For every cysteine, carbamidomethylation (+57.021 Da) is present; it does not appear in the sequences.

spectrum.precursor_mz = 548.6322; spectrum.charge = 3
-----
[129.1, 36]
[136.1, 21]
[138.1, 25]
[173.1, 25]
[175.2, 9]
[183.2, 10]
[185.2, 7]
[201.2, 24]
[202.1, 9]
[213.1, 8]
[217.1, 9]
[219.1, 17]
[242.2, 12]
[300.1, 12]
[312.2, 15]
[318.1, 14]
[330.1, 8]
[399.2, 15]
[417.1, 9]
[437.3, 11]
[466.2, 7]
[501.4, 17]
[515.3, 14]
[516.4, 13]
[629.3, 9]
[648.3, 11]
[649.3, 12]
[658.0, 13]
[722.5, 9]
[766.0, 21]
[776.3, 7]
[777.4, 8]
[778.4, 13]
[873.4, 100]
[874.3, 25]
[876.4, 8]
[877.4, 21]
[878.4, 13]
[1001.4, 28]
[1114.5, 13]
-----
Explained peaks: y1 +R 175.2 | y3 +YQ 466.2 | y4 +Y 629.3 | y5 +F 776.3 | y6 +P 873.4 | y6++ 437.3 | y7 +K 1001.4 | y7++ 501.4 | y8 +I 1114.5 | y10++ +TV 658.0 | y11++ +E 722.5 | y12++ +S 766.0 | b2 +LS 201.2 | b3 +E 330.1 | b3-H2O 312.2 | a2 173.1 | Imm-Y 136.1 | y6 isotope 874.3
Putative peptide: LSETVIKPFYYQR 0.99
Chemical formula: C78H118N18O21; Monoisotopic mass: 1642.8719 Da; Explained intensity: 55%; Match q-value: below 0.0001; Observed mass: 1642.875 Da; Residues the ladder does not order: T4-V5, Y11-Q12

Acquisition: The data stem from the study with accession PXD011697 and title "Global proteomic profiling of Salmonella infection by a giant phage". Derived from Salmonella phage SPN3US. Sample details: material: cells; medium: M9CA medium with glucose. The proteins were cleaved with trypsin. The mass spectrometer was Orbitrap Fusion Lumos. Fragment m/z values are accurate only to about 0.5.